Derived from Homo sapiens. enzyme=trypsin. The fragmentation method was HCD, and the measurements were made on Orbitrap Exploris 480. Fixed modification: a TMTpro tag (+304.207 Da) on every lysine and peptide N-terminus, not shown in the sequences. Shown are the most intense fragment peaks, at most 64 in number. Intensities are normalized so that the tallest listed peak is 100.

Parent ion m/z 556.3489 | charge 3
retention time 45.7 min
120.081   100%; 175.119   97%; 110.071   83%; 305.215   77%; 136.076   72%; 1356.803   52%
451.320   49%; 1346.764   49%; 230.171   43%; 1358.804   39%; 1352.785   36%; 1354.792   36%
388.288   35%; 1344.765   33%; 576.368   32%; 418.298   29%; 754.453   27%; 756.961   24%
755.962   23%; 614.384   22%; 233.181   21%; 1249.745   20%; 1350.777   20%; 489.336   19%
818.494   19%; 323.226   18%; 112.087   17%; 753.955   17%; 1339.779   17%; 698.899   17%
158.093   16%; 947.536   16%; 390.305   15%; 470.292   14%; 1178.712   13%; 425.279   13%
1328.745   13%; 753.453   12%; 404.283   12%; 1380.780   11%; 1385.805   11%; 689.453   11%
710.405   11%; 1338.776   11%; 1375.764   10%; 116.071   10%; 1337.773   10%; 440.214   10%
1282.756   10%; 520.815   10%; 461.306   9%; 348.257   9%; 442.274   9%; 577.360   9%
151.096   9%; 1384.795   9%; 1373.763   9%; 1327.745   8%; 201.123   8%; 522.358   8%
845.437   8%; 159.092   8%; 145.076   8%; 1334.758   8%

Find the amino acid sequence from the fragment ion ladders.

With m/z 556.3489 and charge 3+, the precursor has a neutral mass of 1666.025 Da.

y ladder, starting at 19.018 for water plus a proton, read from the C-terminus:
y1 175.119: +156.101 = R
y(n) 1178.712: +1003.593 = a gap, left open
y(n) 1249.745: +71.033 = A
MH+ minus the last y ion: 417.29 = L/I with the terminal +304.21

Series: b; read from: N-terminus; start: a proton (1.007):
b1 418.298: +417.291 = L/I with the terminal +304.21
b2 489.336: +71.038 = A
b3 576.368: +87.032 = S
b4 689.453: +113.085 = L/I
b5 818.494: +129.041 = E
b6 947.536: +129.042 = E
MH+ less water exceeds the last b ion by 701.49, corresponding to a gap, left open

Across the two ladders, b 947.536 to the complement of y 175.119: 545.38 = perhaps K(+304.21) + L/I (order unknown)

From these steps alone: LASLEE[545.38 Da]R. L = Leu or Ile.

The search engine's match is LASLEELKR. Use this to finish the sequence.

Gap 545.38 -> LK[TMTpro] (545.386)
The whole peptide comes to 1666.027 Da, against 1666.025 measured.

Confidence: very high, 99%
Fragment ions: 175.119 (y1); 425.279 (y4++); 1178.712 (y7); 1249.745 (y8); 418.298 (b1); 489.336 (b2); 576.368 (b3); 689.453 (b4); 818.494 (b5); 947.536 (b6); 158.093 (y1-NH3); 390.305 (a1); 112.087 (imm R-NH3); 305.215 (cleaved tag)